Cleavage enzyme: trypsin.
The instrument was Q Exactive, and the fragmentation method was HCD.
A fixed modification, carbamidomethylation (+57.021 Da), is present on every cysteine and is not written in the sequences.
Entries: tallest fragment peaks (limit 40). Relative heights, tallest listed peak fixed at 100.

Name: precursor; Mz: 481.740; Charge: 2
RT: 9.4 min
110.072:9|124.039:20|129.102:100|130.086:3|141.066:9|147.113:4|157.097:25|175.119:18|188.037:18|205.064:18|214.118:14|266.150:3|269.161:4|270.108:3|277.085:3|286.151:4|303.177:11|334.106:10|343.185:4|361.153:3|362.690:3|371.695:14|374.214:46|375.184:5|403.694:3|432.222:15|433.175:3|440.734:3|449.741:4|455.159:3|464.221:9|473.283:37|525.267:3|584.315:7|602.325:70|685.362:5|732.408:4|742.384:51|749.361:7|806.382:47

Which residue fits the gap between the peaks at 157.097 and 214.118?
Measured gap 57.021 versus residue mass 57.021: a match to glycine (G).

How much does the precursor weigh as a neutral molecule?
961.465 Da [(m/z − 1.00728) × 2].

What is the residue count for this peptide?
Peptide length = 9 residues.

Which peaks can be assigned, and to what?
a2+ = 129.10; y5+ = 602.33; y7-CH4SO+ = 742.38; y7+ = 806.38; y3+ = 374.21; y4+ = 473.28; b2+ = 157.10; y1+ = 175.12; internal-GM(ox) = 205.06; b3+ = 214.12; y7-CH4SO++ = 371.70; y2+ = 303.18; internal-GM(ox)E = 334.11; y5-H2O+ = 584.32; y6+ = 749.36; y6-CH4SO+ = 685.36; y6++ = 375.18; precursor-CH4SO++ = 449.74; y6-CH4SO++ = 343.19; y2-NH3+ = 286.15; b4+ = 361.15; internal-VGM(ox)E = 433.18; y7++ = 403.69; internal-M(ox)E = 277.09; b6-CH4SO+ = 525.27

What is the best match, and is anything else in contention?
1. GVGM(ox)EVAQR	0.99

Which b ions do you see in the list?
b2, b3 and b4.

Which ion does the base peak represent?
Peak at m/z 129.102, assigned a2+: the first 2 residues (GV), charge 1+, minus CO.

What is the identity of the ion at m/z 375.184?
At m/z 375.184: y6++, corresponding to the last 6 residues (MEVAQR), charge 2+.